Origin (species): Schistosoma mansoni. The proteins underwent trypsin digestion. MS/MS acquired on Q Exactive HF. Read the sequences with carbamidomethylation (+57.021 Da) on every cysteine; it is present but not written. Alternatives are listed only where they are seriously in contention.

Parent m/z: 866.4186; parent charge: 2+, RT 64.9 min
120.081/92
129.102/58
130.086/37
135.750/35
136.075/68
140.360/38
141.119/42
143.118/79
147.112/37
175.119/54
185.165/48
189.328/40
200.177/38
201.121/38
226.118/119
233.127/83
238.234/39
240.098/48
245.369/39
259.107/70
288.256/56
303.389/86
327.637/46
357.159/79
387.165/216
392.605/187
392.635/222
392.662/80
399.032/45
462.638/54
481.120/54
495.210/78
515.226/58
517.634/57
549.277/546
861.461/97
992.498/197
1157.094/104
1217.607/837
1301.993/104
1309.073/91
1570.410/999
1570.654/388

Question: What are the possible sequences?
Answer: [-17.0265]-QFQQPQMAQLPYNR
Reliability: 0.99

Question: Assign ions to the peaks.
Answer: y10 at 1217.607 | y4 at 549.277 | b3 at 387.165 | y8 at 992.498 | y7 at 861.461 | imm F at 120.081 | internal PQM at 357.159 | b2 at 259.107 | imm Y at 136.075 | b4 at 515.226 | y1 at 175.119

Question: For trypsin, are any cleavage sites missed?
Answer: None present.